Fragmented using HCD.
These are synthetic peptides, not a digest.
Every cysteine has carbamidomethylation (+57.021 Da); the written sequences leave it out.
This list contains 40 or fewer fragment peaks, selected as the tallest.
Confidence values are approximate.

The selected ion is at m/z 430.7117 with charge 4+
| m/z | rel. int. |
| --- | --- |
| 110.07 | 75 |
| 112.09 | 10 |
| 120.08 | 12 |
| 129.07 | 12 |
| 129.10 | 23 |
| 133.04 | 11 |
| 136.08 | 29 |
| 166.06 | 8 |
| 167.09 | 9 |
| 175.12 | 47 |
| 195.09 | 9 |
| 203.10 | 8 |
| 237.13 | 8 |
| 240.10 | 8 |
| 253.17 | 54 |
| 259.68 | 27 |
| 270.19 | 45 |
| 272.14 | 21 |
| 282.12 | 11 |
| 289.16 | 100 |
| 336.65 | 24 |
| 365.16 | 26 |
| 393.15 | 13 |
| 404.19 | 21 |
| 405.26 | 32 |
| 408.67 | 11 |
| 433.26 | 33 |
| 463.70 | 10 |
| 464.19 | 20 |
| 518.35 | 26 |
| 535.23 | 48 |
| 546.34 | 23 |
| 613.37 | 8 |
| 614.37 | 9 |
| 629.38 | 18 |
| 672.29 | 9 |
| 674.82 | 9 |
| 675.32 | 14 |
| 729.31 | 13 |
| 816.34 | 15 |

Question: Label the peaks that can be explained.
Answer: 110.07 [H immonium] | 112.09 [R-NH3 immonium] | 136.08 [Y immonium] | 167.09 [int. GH-CO] | 175.12 [y1] | 195.09 [int. GH] | 253.17 [b2-NH3] | 270.19 [b2] | 272.14 [y2-NH3] | 282.12 [int. SGH] | 289.16 [y2] | 336.65 [y5++] | 365.16 [y6++] | 404.19 [y3] | 405.26 [a3] | 408.67 [y7++] | 433.26 [b3] | 463.70 [y8-H2O++] | 464.19 [y8-NH3++] | 518.35 [a4] | 535.23 [y4] | 546.34 [b4] | 629.38 [b5-H2O] | 672.29 [y5] | 729.31 [y6] | 816.34 [y7]

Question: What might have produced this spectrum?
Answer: IRYLTEQSGHMDNR [0.99]

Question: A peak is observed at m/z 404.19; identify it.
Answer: Peak at m/z 404.19, assigned y3: the last 3 residues (DNR), charge 1+.

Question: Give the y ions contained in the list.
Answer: y1, y2, y3, y4, y5, y6 and y7.

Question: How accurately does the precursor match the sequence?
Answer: The error is +1.1 ppm relative to the theoretical m/z of 430.7112.

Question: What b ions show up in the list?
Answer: b2, b3 and b4.